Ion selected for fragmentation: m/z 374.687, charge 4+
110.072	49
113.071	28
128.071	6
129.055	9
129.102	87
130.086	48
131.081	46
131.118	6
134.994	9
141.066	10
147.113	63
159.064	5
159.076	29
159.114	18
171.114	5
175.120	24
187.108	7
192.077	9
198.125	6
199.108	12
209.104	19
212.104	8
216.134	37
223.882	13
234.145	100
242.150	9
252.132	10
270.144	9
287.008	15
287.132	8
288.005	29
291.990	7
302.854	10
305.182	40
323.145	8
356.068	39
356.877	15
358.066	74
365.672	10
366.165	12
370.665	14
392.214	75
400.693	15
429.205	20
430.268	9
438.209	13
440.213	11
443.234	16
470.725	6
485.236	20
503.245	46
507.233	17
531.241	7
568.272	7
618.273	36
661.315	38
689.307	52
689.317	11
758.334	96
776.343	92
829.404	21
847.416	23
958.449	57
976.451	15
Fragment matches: 110.072 imm. H; 129.102 y1-H2O; 130.086 y1-NH3; 131.081 a2; 141.066 b2-H2O; 147.113 y1; 159.076 b2; 159.114 internal-SV-CO; 187.108 internal-SV; 209.104 internal-AH; 212.104 b3-H2O; 216.134 y2-H2O; 234.145 y2; 305.182 y3; 323.145 internal-AHN; 392.214 y4; 429.205 b9-H2O++; 438.209 b9++; 503.245 y5-NH3; 661.315 a7; 689.307 b7; 758.334 b8-H2O; 776.343 b8; 958.449 b10-H2O; 976.451 b10
Best candidate: GTAHNAHSVTQSASK
Assignment confidence: 0.98
PTMs: none
Chemical formula: C60H98N22O23
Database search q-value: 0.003
Organism: Saccharomyces cerevisiae
Specificity: one end was not made by the enzyme
Order not fixed by the main ion series: G1-T2, A3-H7

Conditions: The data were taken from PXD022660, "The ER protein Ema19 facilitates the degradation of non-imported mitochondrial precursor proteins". The study's record names Chlamydomonas reinhardtii and Saccharomyces cerevisiae. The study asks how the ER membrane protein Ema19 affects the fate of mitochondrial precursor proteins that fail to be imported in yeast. Conditions of this sample: material: cell lysate; medium: full medium with 2% glucose; extract: GFP-Trap co-immunoprecipitation, on-bead tryptic digest. Protease: trypsin. Data acquired on Q Exactive HF. The software merged each recognised isotope cluster into one peak at charge 1.